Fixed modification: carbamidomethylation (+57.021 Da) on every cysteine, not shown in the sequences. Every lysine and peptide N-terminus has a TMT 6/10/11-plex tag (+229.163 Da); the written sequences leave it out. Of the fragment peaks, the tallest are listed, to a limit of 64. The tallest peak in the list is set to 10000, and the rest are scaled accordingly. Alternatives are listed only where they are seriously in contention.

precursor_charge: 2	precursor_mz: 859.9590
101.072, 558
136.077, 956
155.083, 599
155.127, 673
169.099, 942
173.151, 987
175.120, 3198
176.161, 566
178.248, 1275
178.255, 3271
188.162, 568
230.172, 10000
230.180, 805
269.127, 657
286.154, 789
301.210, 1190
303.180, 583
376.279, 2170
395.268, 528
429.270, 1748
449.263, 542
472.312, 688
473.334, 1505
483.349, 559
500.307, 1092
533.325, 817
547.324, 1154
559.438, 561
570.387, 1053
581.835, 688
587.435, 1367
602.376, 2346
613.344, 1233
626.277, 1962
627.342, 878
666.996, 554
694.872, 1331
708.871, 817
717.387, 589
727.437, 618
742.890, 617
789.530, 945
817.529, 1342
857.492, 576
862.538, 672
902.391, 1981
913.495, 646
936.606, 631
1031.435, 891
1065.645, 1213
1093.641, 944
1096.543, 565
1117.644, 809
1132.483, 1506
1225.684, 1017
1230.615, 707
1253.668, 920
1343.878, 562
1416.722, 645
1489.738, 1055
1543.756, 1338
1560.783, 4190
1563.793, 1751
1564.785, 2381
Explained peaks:
* 101.072 = immonium Q
* 136.077 = immonium Y
* 175.120 = y1
* 230.172 = intact tag
* 286.154 = y2-NH3
* 303.180 = y2
* 547.324 = b5(2+)
* 559.438 = a1
* 587.435 = b1
* 626.277 = y4
* 627.342 = b6(2+)
* 708.871 = b7(2+)
* 789.530 = a3
* 817.529 = b3
* 902.391 = y6
* 1031.435 = y7
* 1065.645 = a5
* 1093.641 = b5
* 1132.483 = y8
* 1225.684 = a6
* 1253.668 = b6
Proposed sequence: KTEFECYQR, secure
Formula: C70[13C]8H121N17[15N]2O22S
Calculated monoisotopic mass: 1717.8863 Da
Matched intensity: 42%
Protein match: Transcriptional regulator, GntR family (Dhaf_0297, B8G0U5)
Residues: 164-172
Organism: Desulfitobacterium hafniense
Neutral mass: 1717.903 Da

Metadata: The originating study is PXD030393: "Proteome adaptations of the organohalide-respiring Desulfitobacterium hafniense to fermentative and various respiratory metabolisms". Organism: Desulfitobacterium hafniense DCB-2. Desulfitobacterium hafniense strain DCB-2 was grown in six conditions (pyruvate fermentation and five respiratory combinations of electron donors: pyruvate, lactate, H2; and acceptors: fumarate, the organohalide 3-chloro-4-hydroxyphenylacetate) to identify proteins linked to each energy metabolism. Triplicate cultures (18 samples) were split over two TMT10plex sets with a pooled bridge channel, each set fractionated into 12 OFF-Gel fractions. Enzymatic digestion was performed using trypsin. Fragmentation by HCD; spectra measured on Orbitrap Fusion Lumos.